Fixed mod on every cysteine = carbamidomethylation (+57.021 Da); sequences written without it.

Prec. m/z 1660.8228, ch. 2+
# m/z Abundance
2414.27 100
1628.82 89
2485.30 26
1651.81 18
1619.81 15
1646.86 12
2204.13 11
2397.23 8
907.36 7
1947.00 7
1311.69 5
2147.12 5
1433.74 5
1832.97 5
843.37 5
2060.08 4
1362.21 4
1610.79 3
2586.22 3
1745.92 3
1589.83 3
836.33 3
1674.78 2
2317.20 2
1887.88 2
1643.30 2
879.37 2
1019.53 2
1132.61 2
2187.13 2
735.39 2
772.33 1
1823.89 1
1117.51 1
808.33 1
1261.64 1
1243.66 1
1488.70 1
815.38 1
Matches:
- SAEYM(ox)THAPLGSLNSVGGVATEINAVNYVSPR [almost certain, 99%]
PTMs: oxidation on M5
Molecular formula: C143H226N40O49S
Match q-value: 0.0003
Organism: Arabidopsis thaliana
Neutral mass: 3319.631 Da
Order not shown by the fragments: S1-M5, G18-V19, A20-T21, N24-V26, N27-R32
Annotated peaks: y6 = 735.39; b7-CH4SO = 772.33; a7 = 808.33; b7 = 836.33; b8-CH4SO = 843.37; a8 = 879.37; b8 = 907.36; y9 = 1019.53; b10 = 1117.51; y10 = 1132.61; y11-H2O = 1243.66; y11 = 1261.64; y26 2+ = 1311.69; y27 2+ = 1362.21; y13 = 1433.74; b14 = 1488.70; y15 = 1589.83; b16-CH4SO = 1610.79; y16-H2O = 1628.82; y16 = 1646.86; p-H2O 2+ = 1651.81; b16 = 1674.78; y17 = 1745.92; b19-CH4SO = 1823.89; y18 = 1832.97; b19 = 1887.88; y19 = 1947.00; y20 = 2060.08; y21 = 2147.12; y22-NH3 = 2187.13; y22 = 2204.13; y23 = 2317.20; y24-NH3 = 2397.23; y24 = 2414.27; y25 = 2485.30; b26 = 2586.22

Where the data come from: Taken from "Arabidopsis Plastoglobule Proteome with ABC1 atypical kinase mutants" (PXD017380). Sampled organism(s): Arabidopsis thaliana. Sample details: strain: Col-0; time: 2.5 weeks growth; medium: soil, 16 hour photoperiod. The protease used was trypsin. Which instrument? Q Exactive.